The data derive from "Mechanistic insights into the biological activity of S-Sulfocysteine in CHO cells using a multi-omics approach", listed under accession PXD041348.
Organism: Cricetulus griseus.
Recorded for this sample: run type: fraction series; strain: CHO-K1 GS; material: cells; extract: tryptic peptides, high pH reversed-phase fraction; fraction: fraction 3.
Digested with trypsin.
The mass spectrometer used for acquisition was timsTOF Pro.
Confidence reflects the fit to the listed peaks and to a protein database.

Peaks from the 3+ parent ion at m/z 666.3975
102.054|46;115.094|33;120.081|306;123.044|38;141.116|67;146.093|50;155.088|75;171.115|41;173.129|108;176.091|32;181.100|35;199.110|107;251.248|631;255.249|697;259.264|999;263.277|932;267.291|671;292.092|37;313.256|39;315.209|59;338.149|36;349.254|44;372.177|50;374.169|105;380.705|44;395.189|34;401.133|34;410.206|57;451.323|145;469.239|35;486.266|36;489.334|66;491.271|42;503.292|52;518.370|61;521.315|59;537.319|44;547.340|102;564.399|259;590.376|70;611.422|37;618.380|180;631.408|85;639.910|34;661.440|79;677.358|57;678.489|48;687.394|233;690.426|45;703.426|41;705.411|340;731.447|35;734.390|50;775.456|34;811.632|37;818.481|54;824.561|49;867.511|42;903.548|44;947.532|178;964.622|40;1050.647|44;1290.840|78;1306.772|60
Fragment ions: 705.411 (b4); 120.081 (imm(F)); 564.399 (y2); 687.394 (b4-H2O); 618.380 (b3); 947.532 (b6); 451.323 (y1); 374.169 (int(PEF)); 547.340 (b2); 590.376 (a3); 818.481 (b5); 824.561 (y4); 102.054 (imm(E)); 1050.647 (y6)
Putative peptide: [TMTpro]-ELASLEPEFILK[TMTpro] [0.99]
Modified residues: a TMTpro tag on the N-terminus and a TMTpro tag on K12
Molecular formula: C81[13C]14H155N15[15N]4O26
Precursor error: -1.8 ppm
Intensity explained: 25%
Bonds covered: 8 of 11
Protein: Telomerase associated protein 1 (Tep1, A0A8C2M9S0)
Position in protein: 279-290
Measured neutral mass: 1996.171 Da
Stretches of unproven order: E1-L2, P7-E8, F9-I10